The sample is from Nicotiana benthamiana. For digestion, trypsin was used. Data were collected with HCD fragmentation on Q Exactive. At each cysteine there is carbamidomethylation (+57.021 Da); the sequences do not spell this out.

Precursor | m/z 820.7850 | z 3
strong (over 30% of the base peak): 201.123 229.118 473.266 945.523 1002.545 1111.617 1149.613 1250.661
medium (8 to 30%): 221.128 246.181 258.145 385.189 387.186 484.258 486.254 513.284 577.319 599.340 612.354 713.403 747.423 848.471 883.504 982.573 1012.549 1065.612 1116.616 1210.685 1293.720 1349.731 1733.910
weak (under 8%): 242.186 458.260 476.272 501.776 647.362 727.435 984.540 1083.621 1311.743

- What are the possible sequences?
  VETGVLKPGMVVTFGPTGLTTEVK
Probability: 99%

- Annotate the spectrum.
  201.123 = a(2), 229.118 = b(2), 242.186 = internal LK, 246.181 = y(2), 258.145 = internal TGV, 385.189 = internal PGMV, 387.186 = b(4), 458.260 = y(4)-H2O, 473.266 = y(9)++, 476.272 = y(4), 484.258 = internal PGMVV, 486.254 = b(5), 501.776 = y(10)++, 577.319 = y(5), 599.340 = b(6), 647.362 = b(13)-H2O++, 727.435 = b(7), 747.423 = y(7), 848.471 = y(8), 945.523 = y(9), 984.540 = y(10)-H2O, 1002.545 = y(10), 1012.549 = b(10), 1083.621 = a(11), 1111.617 = b(11), 1116.616 = y(22)++, 1149.613 = y(11), 1210.685 = b(12), 1250.661 = y(12), 1293.720 = b(13)-H2O, 1311.743 = b(13), 1349.731 = y(13), 1733.910 = y(17)

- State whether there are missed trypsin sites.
  No missed cleavages.

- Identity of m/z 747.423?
  Ion: y(7). m/z: 747.423. Corresponds to the last 7 residues (GLTTEVK), charge 1+.

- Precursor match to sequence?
  That is an error of -0.6 ppm, since the calculated m/z is 820.7855.